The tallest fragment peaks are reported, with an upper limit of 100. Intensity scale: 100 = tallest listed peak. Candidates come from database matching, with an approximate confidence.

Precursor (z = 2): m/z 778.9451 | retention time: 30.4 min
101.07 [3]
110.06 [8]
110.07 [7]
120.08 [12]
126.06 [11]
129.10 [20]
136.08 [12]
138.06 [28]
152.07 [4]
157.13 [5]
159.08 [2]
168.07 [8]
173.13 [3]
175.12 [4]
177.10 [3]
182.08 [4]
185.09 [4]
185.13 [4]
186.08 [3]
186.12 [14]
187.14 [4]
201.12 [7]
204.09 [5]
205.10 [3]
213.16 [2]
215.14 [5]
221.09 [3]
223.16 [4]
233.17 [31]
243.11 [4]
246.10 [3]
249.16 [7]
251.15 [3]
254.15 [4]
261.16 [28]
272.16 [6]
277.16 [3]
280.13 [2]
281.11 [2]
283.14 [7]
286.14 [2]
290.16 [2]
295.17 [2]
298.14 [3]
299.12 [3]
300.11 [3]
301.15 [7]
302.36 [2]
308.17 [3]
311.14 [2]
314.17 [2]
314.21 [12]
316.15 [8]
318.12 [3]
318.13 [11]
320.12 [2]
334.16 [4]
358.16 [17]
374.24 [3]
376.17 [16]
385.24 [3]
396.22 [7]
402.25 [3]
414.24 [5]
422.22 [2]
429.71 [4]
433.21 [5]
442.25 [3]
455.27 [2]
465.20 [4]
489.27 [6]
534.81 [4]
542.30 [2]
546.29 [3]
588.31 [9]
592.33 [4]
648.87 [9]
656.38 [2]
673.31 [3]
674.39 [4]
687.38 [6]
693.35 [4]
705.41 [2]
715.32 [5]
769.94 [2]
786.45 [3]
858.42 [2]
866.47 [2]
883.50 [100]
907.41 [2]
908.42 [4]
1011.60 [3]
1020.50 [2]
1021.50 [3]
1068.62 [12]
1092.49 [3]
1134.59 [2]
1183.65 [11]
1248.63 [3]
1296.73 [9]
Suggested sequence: FILDGKPVVGENIR, confident, 99%
Modified residues: none
Formula: C71H117N19O20
Calculated monoisotopic mass: 1555.8722 Da
Mass error: +2.2 ppm
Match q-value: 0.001
Order taken from the database: G10-E11, N12-I13
Peak labels:
y1	175.12
y3	402.25
y5	588.31
y6	687.38
y7	786.45
y8	883.50
y8²⁺	442.25
y9	1011.60
y10	1068.62
y10²⁺	534.81
y11	1183.65
y11²⁺	592.33
y12	1296.73
y12²⁺	648.87
y13²⁺	705.41
b2	261.16
b3	374.24
b4	489.27
b5	546.29
b6	674.39
y8-NH3	866.47
b6-H2O	656.38
a2	233.17
precursor-H2O²⁺	769.94
int. GK	186.12
int. LDG	286.14
int. DGK	301.15
int. LDGK	414.24
imm F	120.08

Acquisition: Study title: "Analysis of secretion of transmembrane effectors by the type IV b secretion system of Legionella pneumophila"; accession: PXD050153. Source organism: Legionella pneumophila. Digest: trypsin. The measurements used Q Exactive as the mass spectrometer and HCD for fragmentation.